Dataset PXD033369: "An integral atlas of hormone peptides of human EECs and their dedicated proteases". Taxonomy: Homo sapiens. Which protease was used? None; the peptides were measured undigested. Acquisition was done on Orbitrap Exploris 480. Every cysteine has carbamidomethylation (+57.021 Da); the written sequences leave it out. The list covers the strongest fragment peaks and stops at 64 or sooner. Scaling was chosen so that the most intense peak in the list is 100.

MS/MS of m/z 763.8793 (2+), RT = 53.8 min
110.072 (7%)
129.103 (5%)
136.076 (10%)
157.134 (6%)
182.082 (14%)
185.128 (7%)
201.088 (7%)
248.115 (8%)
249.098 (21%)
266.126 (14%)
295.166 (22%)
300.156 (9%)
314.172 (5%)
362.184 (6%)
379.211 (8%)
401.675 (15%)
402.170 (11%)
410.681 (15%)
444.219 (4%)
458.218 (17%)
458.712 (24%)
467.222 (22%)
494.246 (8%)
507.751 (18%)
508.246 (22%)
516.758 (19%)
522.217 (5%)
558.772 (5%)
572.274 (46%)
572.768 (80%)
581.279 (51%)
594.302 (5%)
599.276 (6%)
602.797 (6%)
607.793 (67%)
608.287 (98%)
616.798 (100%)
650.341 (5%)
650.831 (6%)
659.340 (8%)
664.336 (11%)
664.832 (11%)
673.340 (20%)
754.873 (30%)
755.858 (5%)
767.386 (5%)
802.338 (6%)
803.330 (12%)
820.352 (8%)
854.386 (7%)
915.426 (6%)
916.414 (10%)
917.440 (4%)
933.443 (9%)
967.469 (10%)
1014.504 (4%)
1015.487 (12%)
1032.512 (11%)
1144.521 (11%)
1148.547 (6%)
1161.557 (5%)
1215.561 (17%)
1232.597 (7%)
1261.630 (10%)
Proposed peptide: QHLCGSHLVEALY - confident
Mods: only the fixed ones | Molecular formula: C67H103N19O20S | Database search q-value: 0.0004 | Neutral mass: 1525.744 Da
Peak labels: H immonium 110.072; Y immonium 136.076; internal AL-28 157.134; y1 182.082; internal AL 185.128; internal EA 201.088; b2-18 248.115; b2-17 249.098; b2 266.126; y2 295.166; internal VEA 300.156; internal EAL 314.172; b3-17 362.184; b3 379.211; b7-18^2 401.675; b7-17^2 402.170; b7^2 410.681; b8-18^2 458.218; b8-17^2 458.712; b8^2 467.222; b9-18^2 507.751; b9-17^2 508.246; b9^2 516.758; b4-17 522.217; b10-18^2 572.274; b10-17^2 572.768; b10^2 581.279; b11-18^2 607.793; b11-17^2 608.287; b11^2 616.798; b12-18^2 664.336; b12-17^2 664.832; b12^2 673.340; prec-18^2 754.873; b7-18 802.338; b7-17 803.330; b7 820.352; b8-18 915.426; b8-17 916.414; b8 933.443; b9-18 1014.504; b9-17 1015.487; b9 1032.512; b10-17 1144.521; y10 1148.547; b10 1161.557; b11-17 1215.561; b11 1232.597; y11 1261.630